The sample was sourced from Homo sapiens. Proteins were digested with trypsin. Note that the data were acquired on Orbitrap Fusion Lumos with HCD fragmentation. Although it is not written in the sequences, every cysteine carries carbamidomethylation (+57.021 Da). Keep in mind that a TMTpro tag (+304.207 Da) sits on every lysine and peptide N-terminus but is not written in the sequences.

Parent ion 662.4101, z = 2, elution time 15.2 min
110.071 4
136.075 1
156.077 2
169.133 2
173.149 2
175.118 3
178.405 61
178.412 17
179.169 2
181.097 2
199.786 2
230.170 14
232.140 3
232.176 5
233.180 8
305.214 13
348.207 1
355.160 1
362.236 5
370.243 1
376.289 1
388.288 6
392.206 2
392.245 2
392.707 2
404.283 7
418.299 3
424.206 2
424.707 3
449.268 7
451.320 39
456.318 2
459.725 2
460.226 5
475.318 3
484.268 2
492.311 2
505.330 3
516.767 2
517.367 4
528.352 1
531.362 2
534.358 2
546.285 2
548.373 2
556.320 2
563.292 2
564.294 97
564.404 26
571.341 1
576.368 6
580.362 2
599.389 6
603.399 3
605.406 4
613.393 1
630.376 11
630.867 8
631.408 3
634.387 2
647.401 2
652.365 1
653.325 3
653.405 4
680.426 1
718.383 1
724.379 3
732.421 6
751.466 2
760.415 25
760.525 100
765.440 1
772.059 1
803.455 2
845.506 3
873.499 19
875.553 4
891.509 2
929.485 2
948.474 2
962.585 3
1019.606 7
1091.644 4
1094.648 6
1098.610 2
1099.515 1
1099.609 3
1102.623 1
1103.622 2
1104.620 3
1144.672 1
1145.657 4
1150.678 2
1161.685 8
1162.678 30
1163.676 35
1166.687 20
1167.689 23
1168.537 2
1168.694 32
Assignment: GSDPVLK, 90%
Elemental formula: C47[13C]14H104N10[15N]4O17; Monoisotopic mass: 1322.8055 Da; Precursor error: +0.1 ppm; Backbone bonds with an ion: 5 of 6; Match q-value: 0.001; Neutral mass: 1322.806 Da; Order not fixed by the main ion series: P4-V5
Labelled peaks: y4 = 760.53; b3 = 564.29; y1 = 451.32; y2 = 564.40; b5 = 760.42; b6 = 873.50; intact tag = 305.21; b2 = 449.27; a5 = 732.42; b1 = 362.24; parent-H2O^2 = 653.41; y5 = 875.55; y6 = 962.59; a6 = 845.51; b3-H2O = 546.29